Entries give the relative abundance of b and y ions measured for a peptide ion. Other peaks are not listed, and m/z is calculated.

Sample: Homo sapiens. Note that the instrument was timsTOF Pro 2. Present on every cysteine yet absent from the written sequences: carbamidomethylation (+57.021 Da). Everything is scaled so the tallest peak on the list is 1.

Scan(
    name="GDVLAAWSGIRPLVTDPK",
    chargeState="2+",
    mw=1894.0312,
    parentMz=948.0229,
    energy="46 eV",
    data=[(359.193,1.00,"y3"),(713.362,0.96,"b7"),(244.166,0.91,"y2"),(857.415,0.80,"b9"),(456.245,0.78,"b5"),(385.208,0.61,"b4"),(559.309,0.54,"y5"),(1182.684,0.53,"y11"),(1095.652,0.50,"y10"),(1439.801,0.50,"y13"),(800.394,0.43,"b8"),(527.282,0.27,"b6"),(769.445,0.25,"y7"),(1126.600,0.18,"b11"),(1651.880,0.14,"b16")]
)

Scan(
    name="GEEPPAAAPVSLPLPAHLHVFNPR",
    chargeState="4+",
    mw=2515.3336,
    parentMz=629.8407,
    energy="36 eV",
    data=[(594.325,1.00,"y10(2+)"),(769.410,0.67,"y6"),(897.512,0.67,"y16(2+)"),(316.114,0.66,"b3"),(650.867,0.63,"y11(2+)"),(723.331,0.63,"b8"),(510.280,0.61,"y8(2+)"),(632.352,0.53,"y5"),(1019.553,0.52,"y8"),(533.283,0.50,"y4"),(699.394,0.48,"y12(2+)"),(820.384,0.46,"b9"),(1090.590,0.43,"y9"),(799.452,0.42,"y14(2+)"),(581.257,0.41,"b6"),(755.936,0.40,"y13(2+)"),(882.494,0.39,"y7"),(652.294,0.36,"b7"),(848.986,0.36,"y15(2+)"),(1187.643,0.31,"y10"),(1006.484,0.30,"b11"),(1397.780,0.15,"y12")]
)

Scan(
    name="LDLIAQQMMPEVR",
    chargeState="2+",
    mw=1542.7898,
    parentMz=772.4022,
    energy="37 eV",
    data=[(500.283,1.00,"y4"),(631.323,0.78,"y5"),(654.382,0.75,"b6"),(762.364,0.71,"y6"),(526.324,0.64,"b5"),(890.422,0.52,"y7"),(274.187,0.47,"y2"),(1018.481,0.44,"y8"),(1202.602,0.44,"y10"),(913.481,0.39,"b8"),(229.118,0.36,"b2"),(403.230,0.33,"y3"),(1089.518,0.32,"y9"),(1044.522,0.31,"b9"),(782.441,0.25,"b7"),(342.202,0.24,"b3"),(455.286,0.20,"b4"),(1141.574,0.09,"b10")]
)

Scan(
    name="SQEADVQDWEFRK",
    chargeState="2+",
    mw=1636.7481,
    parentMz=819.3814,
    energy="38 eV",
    data=[(450.282,1.00,"y3"),(880.431,1.00,"y6"),(630.273,0.89,"b6"),(765.404,0.82,"y5"),(416.178,0.72,"b4"),(1293.622,0.56,"y10"),(579.325,0.54,"y4"),(758.332,0.33,"b7"),(1107.558,0.31,"y8")]
)

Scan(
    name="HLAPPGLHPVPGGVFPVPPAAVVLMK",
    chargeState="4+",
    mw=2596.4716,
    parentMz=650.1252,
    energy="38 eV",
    data=[(587.330,1.00,"b12(2+)"),(665.375,0.95,"b14(2+)"),(391.237,0.65,"y3"),(414.754,0.62,"y8(2+)"),(322.187,0.60,"b3"),(460.759,0.57,"b9(2+)"),(738.909,0.57,"b15(2+)"),(412.232,0.55,"b8(2+)"),(615.841,0.55,"b13(2+)"),(463.281,0.53,"y9(2+)"),(510.293,0.50,"b10(2+)"),(823.457,0.50,"b8"),(660.411,0.46,"y6"),(490.306,0.43,"y4"),(278.153,0.40,"y2"),(686.398,0.39,"b7"),(828.501,0.37,"y8"),(251.150,0.32,"b2"),(925.554,0.31,"y9"),(1019.578,0.31,"b10"),(1173.653,0.31,"b12"),(1329.743,0.30,"b14"),(731.448,0.27,"y7"),(589.374,0.26,"y5"),(1121.675,0.26,"y11"),(1024.622,0.21,"y10"),(573.314,0.03,"b6")]
)

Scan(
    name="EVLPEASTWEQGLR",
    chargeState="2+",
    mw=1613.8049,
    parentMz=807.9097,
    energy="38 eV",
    data=[(1273.617,1.00,"y11"),(976.485,0.95,"y8"),(1047.522,0.94,"y9"),(568.298,0.93,"b5"),(473.283,0.86,"y4"),(602.326,0.81,"y5"),(788.405,0.80,"y6"),(639.335,0.68,"b6")]
)

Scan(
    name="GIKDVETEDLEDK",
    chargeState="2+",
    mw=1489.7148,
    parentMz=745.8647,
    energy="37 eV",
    data=[(872.436,1.00,"b8"),(504.266,0.93,"y4"),(1077.495,0.90,"y9"),(262.140,0.72,"y2"),(1229.590,0.65,"b11"),(391.182,0.64,"y3"),(1192.522,0.56,"y10"),(978.426,0.54,"y8"),(1320.617,0.51,"y11"),(414.235,0.50,"b4"),(849.384,0.47,"y7"),(513.303,0.46,"b5"),(1100.547,0.44,"b10"),(987.463,0.42,"b9"),(1344.617,0.40,"b12"),(619.293,0.34,"y5"),(642.346,0.28,"b6")]
)

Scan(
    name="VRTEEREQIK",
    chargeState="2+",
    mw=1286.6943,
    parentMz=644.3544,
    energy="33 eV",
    data=[(615.310,1.00,"b5"),(1032.532,0.52,"y8"),(802.442,0.48,"y6"),(673.399,0.30,"y5"),(260.197,0.29,"y2")]
)

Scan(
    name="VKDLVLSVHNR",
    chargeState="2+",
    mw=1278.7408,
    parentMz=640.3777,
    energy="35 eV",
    data=[(612.321,1.00,"y5"),(725.405,0.99,"y6"),(937.558,0.98,"y8"),(1052.585,0.93,"y9"),(525.289,0.66,"y4"),(456.282,0.46,"b4"),(824.474,0.37,"y7"),(668.434,0.35,"b6"),(343.198,0.34,"b3"),(555.350,0.30,"b5"),(426.221,0.22,"y3")]
)

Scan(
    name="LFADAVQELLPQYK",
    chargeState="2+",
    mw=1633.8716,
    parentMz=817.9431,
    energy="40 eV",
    data=[(1117.625,1.00,"y9"),(761.456,0.81,"y6"),(890.498,0.78,"y7"),(518.261,0.73,"b5"),(535.287,0.69,"y4"),(1018.557,0.68,"y8"),(617.329,0.65,"b6"),(874.430,0.60,"b8"),(745.388,0.56,"b7"),(438.235,0.50,"y3"),(1188.662,0.17,"y10")]
)

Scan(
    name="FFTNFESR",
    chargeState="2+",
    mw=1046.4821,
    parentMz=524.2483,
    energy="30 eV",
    data=[(753.353,1.00,"y6"),(900.421,0.56,"y7"),(538.262,0.40,"y4"),(295.144,0.34,"b2"),(391.194,0.33,"y3"),(652.305,0.28,"y5"),(510.235,0.22,"b4"),(262.151,0.18,"y2")]
)